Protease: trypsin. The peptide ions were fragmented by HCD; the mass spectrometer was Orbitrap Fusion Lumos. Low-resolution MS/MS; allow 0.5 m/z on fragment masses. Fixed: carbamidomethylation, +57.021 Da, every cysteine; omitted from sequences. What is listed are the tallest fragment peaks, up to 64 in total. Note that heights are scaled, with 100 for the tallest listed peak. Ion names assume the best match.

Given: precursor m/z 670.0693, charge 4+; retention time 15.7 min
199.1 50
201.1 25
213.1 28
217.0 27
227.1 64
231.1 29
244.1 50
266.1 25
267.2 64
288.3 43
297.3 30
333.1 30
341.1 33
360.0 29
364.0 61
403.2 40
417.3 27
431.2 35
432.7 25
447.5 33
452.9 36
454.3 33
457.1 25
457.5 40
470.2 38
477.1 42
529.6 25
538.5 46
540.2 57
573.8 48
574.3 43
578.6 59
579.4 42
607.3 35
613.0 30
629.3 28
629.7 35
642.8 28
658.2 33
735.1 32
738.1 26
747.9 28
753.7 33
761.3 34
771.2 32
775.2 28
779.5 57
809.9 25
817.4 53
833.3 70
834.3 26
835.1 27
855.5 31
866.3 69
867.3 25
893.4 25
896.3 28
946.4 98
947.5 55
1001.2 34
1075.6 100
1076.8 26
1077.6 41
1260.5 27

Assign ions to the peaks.
y2 +WK 333.1
y6 779.5
y7 2+ +K 454.3
y9 +PA 1075.6
y9 2+ 538.5
y10 2+ +A 573.8
y13 2+ +DDE 753.7
y15 2+ +PE 866.3
y23 3+ 855.5
b4 477.1
b5 +P 574.3
b8 +EGG 817.4
b9 +E 946.4
b9 iso1 947.5

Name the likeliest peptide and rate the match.
LPEHPEGGEPEDDEAPAKGKFNWK
Reliability: 0.99
Also possible: none found

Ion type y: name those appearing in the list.
y2, y6, y7, y9, y10, y13, y15 and y23.